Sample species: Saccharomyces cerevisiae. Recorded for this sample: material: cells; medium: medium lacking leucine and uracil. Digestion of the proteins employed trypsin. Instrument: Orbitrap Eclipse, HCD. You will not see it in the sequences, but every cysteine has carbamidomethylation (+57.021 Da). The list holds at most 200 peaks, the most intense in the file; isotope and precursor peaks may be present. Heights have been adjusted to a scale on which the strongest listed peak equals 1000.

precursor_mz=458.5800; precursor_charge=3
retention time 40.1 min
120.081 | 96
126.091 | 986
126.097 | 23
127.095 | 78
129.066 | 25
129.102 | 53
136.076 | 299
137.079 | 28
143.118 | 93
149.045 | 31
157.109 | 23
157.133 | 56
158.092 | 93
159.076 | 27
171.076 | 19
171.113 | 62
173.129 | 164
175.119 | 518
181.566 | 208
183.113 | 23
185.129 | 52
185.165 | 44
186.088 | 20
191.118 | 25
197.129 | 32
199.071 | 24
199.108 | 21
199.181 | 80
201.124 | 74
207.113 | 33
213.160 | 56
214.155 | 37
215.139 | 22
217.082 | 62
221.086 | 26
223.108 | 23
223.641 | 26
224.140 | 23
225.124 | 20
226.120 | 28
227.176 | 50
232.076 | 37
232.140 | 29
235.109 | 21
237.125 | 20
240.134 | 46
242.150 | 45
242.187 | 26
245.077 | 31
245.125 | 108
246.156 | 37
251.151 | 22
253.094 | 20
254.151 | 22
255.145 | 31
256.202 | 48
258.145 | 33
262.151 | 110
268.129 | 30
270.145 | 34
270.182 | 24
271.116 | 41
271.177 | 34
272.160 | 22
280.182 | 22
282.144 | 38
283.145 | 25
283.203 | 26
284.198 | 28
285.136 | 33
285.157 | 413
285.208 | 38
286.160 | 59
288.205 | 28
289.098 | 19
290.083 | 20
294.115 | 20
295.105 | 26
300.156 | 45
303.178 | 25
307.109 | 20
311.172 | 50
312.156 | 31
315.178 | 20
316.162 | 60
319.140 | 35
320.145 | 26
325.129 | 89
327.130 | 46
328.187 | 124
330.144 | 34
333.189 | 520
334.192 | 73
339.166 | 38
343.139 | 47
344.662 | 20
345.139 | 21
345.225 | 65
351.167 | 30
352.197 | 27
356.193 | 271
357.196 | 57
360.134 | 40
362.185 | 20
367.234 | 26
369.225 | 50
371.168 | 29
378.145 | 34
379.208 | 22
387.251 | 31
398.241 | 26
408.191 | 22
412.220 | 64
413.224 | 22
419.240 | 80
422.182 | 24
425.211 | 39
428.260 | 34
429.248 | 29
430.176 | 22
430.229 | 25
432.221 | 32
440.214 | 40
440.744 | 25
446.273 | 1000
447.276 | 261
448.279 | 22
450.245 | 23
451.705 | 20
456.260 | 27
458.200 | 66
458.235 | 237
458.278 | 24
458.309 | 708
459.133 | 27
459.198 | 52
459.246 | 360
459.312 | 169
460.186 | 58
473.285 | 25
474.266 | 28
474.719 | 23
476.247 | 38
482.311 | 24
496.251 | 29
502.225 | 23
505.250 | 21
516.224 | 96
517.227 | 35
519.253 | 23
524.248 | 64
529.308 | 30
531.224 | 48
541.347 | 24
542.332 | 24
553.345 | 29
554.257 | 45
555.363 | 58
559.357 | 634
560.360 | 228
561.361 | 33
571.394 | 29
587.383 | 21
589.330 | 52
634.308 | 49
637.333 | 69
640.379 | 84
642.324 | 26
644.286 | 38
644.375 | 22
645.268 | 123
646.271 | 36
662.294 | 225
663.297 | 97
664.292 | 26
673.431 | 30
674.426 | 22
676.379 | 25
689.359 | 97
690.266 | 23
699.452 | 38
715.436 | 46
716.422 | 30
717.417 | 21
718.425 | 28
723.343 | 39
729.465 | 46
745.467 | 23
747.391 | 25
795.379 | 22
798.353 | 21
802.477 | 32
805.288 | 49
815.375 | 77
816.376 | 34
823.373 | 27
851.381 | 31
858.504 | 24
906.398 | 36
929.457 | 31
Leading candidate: NK[+42.0106]ACEK[+42.0106]LLASR
Estimated probability: 85%
Molecular formula: C57H100N18O19S | Theoretical neutral mass: 1372.7133 Da | Matched intensity: 50% | Observed mass: 1372.718 Da | Residues the ladder does not order: N1-K2
Marked peaks: 175.119 y1, 262.151 y2, 333.189 y3, 446.273 y4, 223.641 y4^2+, 559.357 y5, 280.182 y5^2+, 729.465 y6, 858.504 y7, 285.157 b2, 356.193 b3, 516.224 b4, 645.268 b5, 815.375 b6, 408.191 b6^2+, 157.109 y1-H2O, 158.092 y1-NH3, 245.125 y2-NH3, 315.178 y3-H2O, 316.162 y3-NH3, 428.260 y4-H2O, 429.248 y4-NH3, 541.347 y5-H2O, 542.332 y5-NH3, 271.177 y5-H2O^2+, 268.129 b2-NH3, 339.166 b3-NH3, 798.353 b6-NH3, 157.133 LA-CO internal, 159.076 AS internal, 185.129 LA internal, 199.181 LL-CO internal, 214.155 K[+42.0106]A-CO internal, 227.176 LL internal, 232.076 AC internal, 242.150 K[+42.0106]A internal, 254.151 LAS-H2O internal, 256.202 K[+42.0106]L-CO internal, 272.160 LAS internal, 282.144 EK[+42.0106]-H2O internal, 284.198 K[+42.0106]L internal, 290.083 CE internal, 300.156 EK[+42.0106] internal, 460.186 CEK[+42.0106] internal, 531.224 K[+42.0106]ACE internal, 126.091 immonium K(ac)-NH3, 143.118 immonium K(ac), 127.095 immonium K(ac)-NH3 M+1, 286.160 b2 M+1, 334.192 y3 M+1, 357.196 b3 M+1, 447.276 y4 M+1, 448.279 y4 M+2, 517.227 b4 M+1, 560.360 y5 M+1, 561.361 y5 M+2, 646.271 b5 M+1, 816.376 b6 M+1